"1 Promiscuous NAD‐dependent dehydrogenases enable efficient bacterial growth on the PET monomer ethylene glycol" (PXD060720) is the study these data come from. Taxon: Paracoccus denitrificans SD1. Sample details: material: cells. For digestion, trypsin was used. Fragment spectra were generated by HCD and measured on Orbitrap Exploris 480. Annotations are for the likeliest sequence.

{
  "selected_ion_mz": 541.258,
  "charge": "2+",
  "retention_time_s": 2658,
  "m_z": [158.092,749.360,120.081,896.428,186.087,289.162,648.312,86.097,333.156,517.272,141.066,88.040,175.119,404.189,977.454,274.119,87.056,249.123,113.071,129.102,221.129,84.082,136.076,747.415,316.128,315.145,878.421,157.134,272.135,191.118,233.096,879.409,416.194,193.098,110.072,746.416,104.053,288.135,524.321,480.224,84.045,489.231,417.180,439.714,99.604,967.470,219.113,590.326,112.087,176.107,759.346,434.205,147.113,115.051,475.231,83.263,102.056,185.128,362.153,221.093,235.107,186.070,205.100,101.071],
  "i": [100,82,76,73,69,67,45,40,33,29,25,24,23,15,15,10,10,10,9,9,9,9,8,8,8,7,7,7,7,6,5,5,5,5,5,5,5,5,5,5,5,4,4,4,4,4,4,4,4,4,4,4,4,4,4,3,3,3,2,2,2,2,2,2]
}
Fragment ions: 86.097 imm L/I | 87.056 a1 | 88.040 imm D | 104.053 imm M | 112.087 imm R-17 | 120.081 imm F | 158.092 a2 | 175.119 y1 | 186.087 b2 | 191.118 internal AF-28 | 205.100 internal TM-28 | 219.113 internal AF | 221.129 internal FT-28 | 233.096 internal TM | 249.123 internal FT | 272.135 y2-17 | 289.162 y2 | 315.145 b3-18 | 316.128 b3-17 | 333.156 b3 | 404.189 y3 | 416.194 b4-18 | 417.180 b4-17 | 434.205 b4 | 439.714 y7-18^2+ | 475.231 y8-18^2+ | 517.272 y4 | 648.312 y5 | 749.360 y6 | 878.421 y7-18 | 879.409 y7-17 | 896.428 y7 | 967.470 y8
Peptide candidates:
  NAFTMIDNR, 0.99
Modifications: none
Calculated mass: 1080.5022 Da
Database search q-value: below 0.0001
Measured neutral mass: 1080.501 Da